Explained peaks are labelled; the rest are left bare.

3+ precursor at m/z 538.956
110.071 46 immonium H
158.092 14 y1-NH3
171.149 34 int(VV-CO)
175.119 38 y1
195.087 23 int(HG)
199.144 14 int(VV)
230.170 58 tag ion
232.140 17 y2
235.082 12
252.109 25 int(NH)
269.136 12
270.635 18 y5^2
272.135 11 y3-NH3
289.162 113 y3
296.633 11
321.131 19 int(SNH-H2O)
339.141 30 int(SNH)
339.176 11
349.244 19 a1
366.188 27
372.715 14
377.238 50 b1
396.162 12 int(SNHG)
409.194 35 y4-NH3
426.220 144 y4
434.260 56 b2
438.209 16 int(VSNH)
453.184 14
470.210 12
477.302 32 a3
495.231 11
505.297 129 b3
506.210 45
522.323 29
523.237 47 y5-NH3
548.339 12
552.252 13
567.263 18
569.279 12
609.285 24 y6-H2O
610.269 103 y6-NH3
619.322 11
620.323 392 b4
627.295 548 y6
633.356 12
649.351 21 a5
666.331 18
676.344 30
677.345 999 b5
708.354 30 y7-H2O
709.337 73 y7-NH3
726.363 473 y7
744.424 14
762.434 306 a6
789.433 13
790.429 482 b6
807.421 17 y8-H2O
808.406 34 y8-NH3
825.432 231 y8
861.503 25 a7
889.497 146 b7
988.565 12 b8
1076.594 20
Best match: (tmt)-FGADGIVVSNHGGR [99%]
Modifications: a TMT 6/10/11-plex tag on the N-terminus
Theoretical neutral mass: 1613.8477 Da
Bonds covered: 13 of 13
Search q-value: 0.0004

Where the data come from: Cleaved with trypsin. Spectra were acquired on Orbitrap Fusion Lumos.